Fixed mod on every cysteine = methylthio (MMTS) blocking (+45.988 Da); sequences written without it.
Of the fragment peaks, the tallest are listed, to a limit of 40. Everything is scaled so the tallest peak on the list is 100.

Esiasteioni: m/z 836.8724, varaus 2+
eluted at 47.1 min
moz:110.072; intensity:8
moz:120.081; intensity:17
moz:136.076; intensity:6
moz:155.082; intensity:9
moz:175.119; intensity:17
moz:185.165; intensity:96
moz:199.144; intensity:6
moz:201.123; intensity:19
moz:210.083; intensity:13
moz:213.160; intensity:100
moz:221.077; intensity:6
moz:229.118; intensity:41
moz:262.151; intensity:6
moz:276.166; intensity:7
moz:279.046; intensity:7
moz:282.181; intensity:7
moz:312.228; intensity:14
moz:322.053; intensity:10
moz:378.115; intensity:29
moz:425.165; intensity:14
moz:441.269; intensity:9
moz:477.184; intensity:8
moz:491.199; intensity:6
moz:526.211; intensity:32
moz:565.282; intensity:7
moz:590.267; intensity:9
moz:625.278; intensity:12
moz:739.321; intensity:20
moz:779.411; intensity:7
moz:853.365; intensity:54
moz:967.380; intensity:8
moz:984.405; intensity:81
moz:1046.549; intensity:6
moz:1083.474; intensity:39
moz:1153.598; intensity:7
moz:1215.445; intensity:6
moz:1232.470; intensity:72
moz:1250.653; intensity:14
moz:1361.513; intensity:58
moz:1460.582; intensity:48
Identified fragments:
ion	m/z
y1	175.119
y2	276.166
y3	425.165
y4	526.211
y5	625.278
y6	739.321
y7	853.365
y8	984.405
y9	1083.474
y10	1232.470
y11	1361.513
y12	1460.582
b2	213.160
b3	312.228
b4	441.269
b5	590.267
y8-NH3	967.380
y10-NH3	1215.445
a2	185.165
internal-VV	199.144
internal-VT	201.123
internal-VE	229.118
internal-EC	279.046
internal-VEC	378.115
internal-VVEC	477.184
What it could be:
- LVVECVMNNVTCTR (very high, 99%)
Mods: only the fixed ones | Elemental formula: C66H117N19O21S5 | Monoisotopic mass: 1671.7275 Da | Error: +1.6 ppm | Share of listed intensity explained: 86% | Bonds covered: 12 of 13 | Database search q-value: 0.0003 | From protein: Fatty acid-binding protein 5 (FABP5, Q01469) | Species: Homo sapiens | Neutral mass: 1671.730 Da

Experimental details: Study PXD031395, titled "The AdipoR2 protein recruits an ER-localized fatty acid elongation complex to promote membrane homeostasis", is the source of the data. Species listed for the study: Caenorhabditis elegans and Homo sapiens. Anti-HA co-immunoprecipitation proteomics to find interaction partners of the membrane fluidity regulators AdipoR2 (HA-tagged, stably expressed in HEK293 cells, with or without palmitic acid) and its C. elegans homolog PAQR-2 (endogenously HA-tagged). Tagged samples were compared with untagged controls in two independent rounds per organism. Anti-HA immunoprecipitation, glycine elution; FASP (worms) or S-Trap (HEK293) trypsin digestion, C18 desalting; nanoLC C18 reversed-phase, data-dependent acquisition on Q Exactive HF (HCD) or Orbitrap Fusion (CID, ion trap); Proteome Discoverer/Mascot search. Sample conditions: strain: HEK293; material: cells; genotype: HA::AdipoR2 stable expression; extract: anti-HA immunoprecipitate; method: Q Exactive HF, HCD. Enzyme used for proteolysis: trypsin. Which fragmentation method? HCD.